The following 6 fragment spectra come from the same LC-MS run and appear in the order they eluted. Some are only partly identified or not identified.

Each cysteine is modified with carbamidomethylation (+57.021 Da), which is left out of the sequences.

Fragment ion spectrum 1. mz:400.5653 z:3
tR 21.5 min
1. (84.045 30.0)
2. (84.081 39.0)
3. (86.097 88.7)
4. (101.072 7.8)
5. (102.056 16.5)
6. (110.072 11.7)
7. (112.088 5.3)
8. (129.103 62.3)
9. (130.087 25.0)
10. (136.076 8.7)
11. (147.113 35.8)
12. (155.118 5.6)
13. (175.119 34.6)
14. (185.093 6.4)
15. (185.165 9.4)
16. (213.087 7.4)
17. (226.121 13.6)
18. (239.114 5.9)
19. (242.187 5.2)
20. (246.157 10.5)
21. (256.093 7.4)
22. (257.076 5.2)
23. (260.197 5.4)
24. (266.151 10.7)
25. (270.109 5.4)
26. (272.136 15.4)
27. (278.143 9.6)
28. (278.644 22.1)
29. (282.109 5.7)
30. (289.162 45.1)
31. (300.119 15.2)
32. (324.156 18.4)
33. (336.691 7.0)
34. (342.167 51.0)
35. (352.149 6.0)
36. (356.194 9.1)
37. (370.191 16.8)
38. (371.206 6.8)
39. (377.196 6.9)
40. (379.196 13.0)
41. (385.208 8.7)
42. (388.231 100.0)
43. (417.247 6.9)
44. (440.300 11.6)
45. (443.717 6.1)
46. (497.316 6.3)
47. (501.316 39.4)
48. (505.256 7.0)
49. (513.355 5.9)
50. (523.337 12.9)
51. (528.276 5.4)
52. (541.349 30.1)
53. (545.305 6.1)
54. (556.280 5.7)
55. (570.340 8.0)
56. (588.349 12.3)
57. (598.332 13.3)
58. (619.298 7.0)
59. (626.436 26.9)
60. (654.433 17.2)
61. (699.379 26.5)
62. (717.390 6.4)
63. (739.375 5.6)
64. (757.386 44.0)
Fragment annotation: 175.12 is y1, 246.16 is y2, 377.20 is y3, 505.26 is y4, 619.30 is y5, 242.19 is b2, 84.05 is immonium Q-NH3, 84.08 is immonium K-NH3, 86.10 is immonium L/I, 101.07 is immonium Q, 112.09 is immonium R-NH3
Peptide: KIPQLNQMAR at M+1
Conf.: 0.85
Chemical formula: C51H91N17O14S

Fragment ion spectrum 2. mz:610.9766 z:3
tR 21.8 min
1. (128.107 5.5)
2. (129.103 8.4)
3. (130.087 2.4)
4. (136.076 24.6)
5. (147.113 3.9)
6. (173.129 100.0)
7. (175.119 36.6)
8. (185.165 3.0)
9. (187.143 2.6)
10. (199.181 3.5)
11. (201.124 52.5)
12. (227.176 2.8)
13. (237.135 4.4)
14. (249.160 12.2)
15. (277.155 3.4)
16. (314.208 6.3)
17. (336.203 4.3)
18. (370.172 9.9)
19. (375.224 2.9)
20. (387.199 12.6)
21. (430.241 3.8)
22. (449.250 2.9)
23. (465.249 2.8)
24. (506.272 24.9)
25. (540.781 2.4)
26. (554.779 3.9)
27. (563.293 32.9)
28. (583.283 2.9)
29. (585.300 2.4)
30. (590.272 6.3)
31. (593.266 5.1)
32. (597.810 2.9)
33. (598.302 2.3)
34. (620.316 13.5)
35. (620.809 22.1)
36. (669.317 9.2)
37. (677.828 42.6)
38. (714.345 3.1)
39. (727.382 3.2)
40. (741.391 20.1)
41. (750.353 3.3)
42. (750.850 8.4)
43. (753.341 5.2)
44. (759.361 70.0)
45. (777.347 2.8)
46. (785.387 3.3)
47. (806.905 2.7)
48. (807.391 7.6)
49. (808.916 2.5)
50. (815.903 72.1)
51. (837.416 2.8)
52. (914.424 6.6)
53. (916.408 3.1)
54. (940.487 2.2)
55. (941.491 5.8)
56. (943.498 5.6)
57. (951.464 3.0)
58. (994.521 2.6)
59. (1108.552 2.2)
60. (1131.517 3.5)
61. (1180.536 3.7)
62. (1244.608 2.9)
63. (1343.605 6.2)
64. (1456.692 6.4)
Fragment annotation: 175.12 is y1, 387.20 is y3, 741.39 is y7, 449.25 is y8(2+), 506.27 is y9(2+), 563.29 is y10(2+), 620.32 is y11(2+), 677.83 is y12(2+), 759.36 is y13(2+), 815.90 is y14(2+), 201.12 is b2, 314.21 is b3, 370.17 is y3-NH3, 1108.55 is y10-NH3, 554.78 is y10-NH3(2+), 669.32 is y12-NH3(2+), 750.35 is y13-H2O(2+), 750.85 is y13-NH3(2+), 806.91 is y14-H2O(2+), 807.39 is y14-NH3(2+), 714.35 is b13-NH3(2+), 173.13 is a2, 249.16 is int. IY-CO, 277.16 is int. IY, 136.08 is immonium Y
Peptide: TVIYN(deam)NNNRPSGIPDR
Conf.: 0.50
Alternatives: TVIYNN(deam)NNRPSGIPDR (0.45)
The peaks do not settle the modification site.

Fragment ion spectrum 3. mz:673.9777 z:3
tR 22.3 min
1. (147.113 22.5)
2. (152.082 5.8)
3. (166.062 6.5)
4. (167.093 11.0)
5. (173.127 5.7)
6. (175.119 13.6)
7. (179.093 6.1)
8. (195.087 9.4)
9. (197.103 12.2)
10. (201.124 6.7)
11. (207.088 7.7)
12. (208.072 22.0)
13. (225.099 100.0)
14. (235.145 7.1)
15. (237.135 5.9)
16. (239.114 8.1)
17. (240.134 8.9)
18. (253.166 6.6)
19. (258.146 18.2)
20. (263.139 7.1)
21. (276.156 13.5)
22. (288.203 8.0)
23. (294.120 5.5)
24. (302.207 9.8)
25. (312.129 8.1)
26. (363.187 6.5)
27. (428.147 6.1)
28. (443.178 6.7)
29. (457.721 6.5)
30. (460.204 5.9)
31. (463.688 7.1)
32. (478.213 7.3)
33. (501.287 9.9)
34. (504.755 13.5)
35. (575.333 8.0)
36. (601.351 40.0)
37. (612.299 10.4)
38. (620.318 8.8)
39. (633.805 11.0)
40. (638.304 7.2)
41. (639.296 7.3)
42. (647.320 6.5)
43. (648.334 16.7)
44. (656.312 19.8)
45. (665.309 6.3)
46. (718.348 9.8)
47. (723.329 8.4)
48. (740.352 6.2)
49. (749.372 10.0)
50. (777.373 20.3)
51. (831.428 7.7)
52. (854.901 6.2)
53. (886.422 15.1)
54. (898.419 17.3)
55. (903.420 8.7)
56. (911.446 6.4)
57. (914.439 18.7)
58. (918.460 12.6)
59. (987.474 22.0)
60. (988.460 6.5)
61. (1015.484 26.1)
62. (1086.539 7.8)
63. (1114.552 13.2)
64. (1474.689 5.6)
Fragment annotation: 147.11 is y1, 276.16 is y2, 620.32 is y6, 749.37 is y7, 886.42 is y8, 987.47 is y9, 1086.54 is y10, 1474.69 is y13, 854.90 is y15(2+), 898.42 is y16(2+), 225.10 is b2, 312.13 is b3, 258.15 is y2-H2O, 207.09 is b2-H2O, 294.12 is b3-H2O, 197.10 is a2
Peptide: SHSSFS(fo)CLVTHEGSTVEK
Conf.: 0.30
Alternatives: SHSSFSCLVTHEGS(fo)TVEK (0.30); SHSSFSCLVTHEGST(fo)VEK (0.15); SHSS(fo)FSCLVTHEGSTVEK (0.10)
The peaks do not settle the modification site.

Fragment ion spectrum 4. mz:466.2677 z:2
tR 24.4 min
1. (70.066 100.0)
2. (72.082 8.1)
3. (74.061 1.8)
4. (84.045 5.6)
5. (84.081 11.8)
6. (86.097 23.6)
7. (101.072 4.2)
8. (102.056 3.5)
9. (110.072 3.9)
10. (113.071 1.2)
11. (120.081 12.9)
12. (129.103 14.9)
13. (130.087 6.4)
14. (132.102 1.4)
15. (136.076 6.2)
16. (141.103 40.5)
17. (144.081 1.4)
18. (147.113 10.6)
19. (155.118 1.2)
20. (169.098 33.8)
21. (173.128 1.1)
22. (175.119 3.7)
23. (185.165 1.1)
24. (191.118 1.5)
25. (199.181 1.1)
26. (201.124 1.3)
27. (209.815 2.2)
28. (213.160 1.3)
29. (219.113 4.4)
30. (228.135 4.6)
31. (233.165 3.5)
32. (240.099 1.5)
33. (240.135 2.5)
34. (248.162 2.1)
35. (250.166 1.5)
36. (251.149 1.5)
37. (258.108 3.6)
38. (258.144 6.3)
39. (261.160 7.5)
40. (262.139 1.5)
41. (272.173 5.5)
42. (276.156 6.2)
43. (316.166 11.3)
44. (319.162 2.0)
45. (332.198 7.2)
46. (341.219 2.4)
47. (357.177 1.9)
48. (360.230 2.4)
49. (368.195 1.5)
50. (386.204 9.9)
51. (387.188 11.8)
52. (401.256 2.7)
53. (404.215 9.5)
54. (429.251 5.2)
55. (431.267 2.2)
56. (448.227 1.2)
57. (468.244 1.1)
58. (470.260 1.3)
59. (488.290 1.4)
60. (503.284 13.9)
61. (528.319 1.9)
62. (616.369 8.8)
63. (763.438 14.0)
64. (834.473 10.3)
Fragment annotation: 147.11 is y1, 276.16 is y2, 404.22 is y3, 503.28 is y4, 616.37 is y5, 763.44 is y6, 834.47 is y7, 169.10 is b2, 316.17 is b3, 429.25 is b4, 528.32 is b5, 129.10 is y1-H2O, 130.09 is y1-NH3, 258.14 is y2-H2O, 386.20 is y3-H2O, 387.19 is y3-NH3, 141.10 is a2, 401.26 is a4, 185.17 is int. LV-CO, 191.12 is int. AF-CO, 213.16 is int. LV, 219.11 is int. AF, 228.14 is int. VQ, 233.17 is int. FL-CO, 240.10 is int. QE-H2O, 258.11 is int. QE, 261.16 is int. FL, 332.20 is int. AFL, 341.22 is int. LVQ, 357.18 is int. VQE, 360.23 is int. FLV, 431.27 is int. AFLV, 470.26 is int. LVQE, 488.29 is int. FLVQ, 70.07 is immonium P, 72.08 is immonium V, 84.05 is immonium E-H2O, 84.08 is immonium K-NH3, 86.10 is immonium L/I, 101.07 is immonium Q, 102.06 is immonium E, 120.08 is immonium F
Peptide: PAFLVQEK
Conf.: 0.99
Chemical formula: C44H70N10O12

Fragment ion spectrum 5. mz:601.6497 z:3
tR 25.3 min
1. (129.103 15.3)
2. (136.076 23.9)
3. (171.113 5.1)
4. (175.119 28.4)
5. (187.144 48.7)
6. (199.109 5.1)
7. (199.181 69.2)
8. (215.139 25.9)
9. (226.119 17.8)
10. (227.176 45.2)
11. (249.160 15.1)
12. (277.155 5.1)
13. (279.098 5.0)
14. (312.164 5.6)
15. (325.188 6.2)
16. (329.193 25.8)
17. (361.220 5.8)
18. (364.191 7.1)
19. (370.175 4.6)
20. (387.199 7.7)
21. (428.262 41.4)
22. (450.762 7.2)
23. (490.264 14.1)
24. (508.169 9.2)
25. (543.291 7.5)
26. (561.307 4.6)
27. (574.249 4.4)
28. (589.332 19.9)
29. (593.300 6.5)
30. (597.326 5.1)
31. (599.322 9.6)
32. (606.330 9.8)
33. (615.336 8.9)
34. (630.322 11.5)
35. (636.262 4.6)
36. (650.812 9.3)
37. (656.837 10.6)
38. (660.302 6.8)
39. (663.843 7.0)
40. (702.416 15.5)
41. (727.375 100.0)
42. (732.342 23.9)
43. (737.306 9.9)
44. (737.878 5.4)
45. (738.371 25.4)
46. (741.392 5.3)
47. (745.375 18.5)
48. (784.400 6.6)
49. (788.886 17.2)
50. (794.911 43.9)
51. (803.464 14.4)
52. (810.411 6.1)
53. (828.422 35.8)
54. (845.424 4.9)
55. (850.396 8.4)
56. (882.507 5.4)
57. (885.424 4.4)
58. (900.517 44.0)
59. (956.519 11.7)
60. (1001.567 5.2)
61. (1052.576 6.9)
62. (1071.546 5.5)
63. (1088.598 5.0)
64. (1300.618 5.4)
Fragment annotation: 175.12 is y1, 387.20 is y3, 543.29 is y5, 630.32 is y6, 727.38 is y7, 364.19 is y7(2+), 828.42 is y8, 956.52 is y9, 1071.55 is y10, 593.30 is y11(2+), 1300.62 is y12, 650.81 is y12(2+), 732.34 is y13(2+), 788.89 is y14(2+), 845.42 is y15(2+), 227.18 is b2, 370.18 is y3-NH3, 810.41 is y8-H2O, 199.18 is a2, 171.11 is int. TP-CO, 199.11 is int. TP, 249.16 is int. IY-CO, 277.16 is int. IY, 279.10 is int. YD, 508.17 is int. YDND, 136.08 is immonium Y
Peptide: LLIYDNDKTPSGVPDR
Conf.: 0.75

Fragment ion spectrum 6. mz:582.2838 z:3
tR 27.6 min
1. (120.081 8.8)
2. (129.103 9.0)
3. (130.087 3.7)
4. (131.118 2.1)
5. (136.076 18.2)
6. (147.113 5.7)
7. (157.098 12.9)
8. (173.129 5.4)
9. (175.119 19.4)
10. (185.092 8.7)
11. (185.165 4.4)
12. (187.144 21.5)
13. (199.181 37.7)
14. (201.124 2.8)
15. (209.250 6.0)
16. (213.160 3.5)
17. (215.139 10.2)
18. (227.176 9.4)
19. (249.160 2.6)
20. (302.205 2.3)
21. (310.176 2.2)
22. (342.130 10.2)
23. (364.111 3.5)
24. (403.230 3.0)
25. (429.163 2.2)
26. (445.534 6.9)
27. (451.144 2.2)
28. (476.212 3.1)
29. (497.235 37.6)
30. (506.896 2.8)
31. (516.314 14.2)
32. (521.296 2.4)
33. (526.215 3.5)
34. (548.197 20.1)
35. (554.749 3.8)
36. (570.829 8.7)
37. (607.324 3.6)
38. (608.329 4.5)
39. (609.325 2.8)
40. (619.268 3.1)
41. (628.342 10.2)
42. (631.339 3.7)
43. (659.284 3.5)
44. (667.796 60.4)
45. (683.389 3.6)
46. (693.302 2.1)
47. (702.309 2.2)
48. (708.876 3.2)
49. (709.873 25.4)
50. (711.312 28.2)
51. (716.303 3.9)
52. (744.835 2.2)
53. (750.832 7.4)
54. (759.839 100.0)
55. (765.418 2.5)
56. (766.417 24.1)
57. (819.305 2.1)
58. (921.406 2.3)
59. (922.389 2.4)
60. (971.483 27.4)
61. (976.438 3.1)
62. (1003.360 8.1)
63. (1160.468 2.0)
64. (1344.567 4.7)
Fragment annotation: 175.12 is y1, 403.23 is y3, 516.31 is y4, 631.34 is y5, 497.24 is y8(2+), 554.75 is y9(2+), 619.27 is y10(2+), 667.80 is y11(2+), 711.31 is y12(2+), 759.84 is y13(2+), 506.90 is y13(3+), 227.18 is b2, 976.44 is y8-NH3, 659.28 is y11-NH3(2+), 702.31 is y12-H2O(2+), 750.83 is y13-H2O(2+), 199.18 is a2, 157.10 is int. PS-CO, 185.09 is int. PS, 185.17 is int. IV-CO, 213.16 is int. IV, 342.13 is int. PED, 429.16 is int. SPED, 526.22 is int. PSPED
Peptide: IIPSPEDPNEDIVER + a sodium ion in place of a proton (+21.982 Da) (site open)
Conf.: 0.90

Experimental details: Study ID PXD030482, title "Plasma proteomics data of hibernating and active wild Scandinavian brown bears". In terms of species, the sample is from Ursus arctos arctos. Sample conditions: material: blood plasma (EDTA); extract: 50K MWCO filter permeate. Digestion of the proteins employed trypsin. Which instrument and fragmentation? Q Exactive HF and HCD.